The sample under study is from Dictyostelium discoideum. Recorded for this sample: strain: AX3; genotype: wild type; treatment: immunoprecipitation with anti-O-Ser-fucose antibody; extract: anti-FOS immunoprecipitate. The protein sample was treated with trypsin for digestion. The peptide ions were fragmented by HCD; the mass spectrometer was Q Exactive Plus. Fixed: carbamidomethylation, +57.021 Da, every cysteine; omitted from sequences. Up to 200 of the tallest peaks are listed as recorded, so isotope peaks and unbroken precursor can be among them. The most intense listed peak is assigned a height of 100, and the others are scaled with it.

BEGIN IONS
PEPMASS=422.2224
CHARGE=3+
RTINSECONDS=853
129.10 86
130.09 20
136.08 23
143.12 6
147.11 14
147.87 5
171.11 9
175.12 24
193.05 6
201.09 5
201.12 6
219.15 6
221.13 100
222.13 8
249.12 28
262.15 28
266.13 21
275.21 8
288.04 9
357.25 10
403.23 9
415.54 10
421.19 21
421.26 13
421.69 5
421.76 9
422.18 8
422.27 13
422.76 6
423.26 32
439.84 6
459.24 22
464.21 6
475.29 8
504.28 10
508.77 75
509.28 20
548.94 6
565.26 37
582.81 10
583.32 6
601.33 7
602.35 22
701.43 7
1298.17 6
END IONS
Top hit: TFVANQEAEKK
Estimated confidence: very strong, 99%
Molecular formula: C55H89N15O19
Precursor mass error: -0.4 ppm
Cleavages seen: 5 of 10
Source protein: Calreticulin (crtA, Q23858)
Protein positions: 347-357
Protein's organism: Dictyostelium discoideum
Order taken from the database: T1-F2, A4-E7, A8-E9
Peak identities: {"147.11": "y1", "275.21": "y2", "475.29": "y4", "459.24": "y8^2", "508.77": "y9^2", "249.12": "b2", "129.10": "y1-H2O", "130.09": "y1-NH3", "221.13": "a2", "143.12": "VA-CO internal", "171.11": "VA internal", "201.09": "EA internal", "222.13": "a2 13C", "509.28": "y9^2 13C"}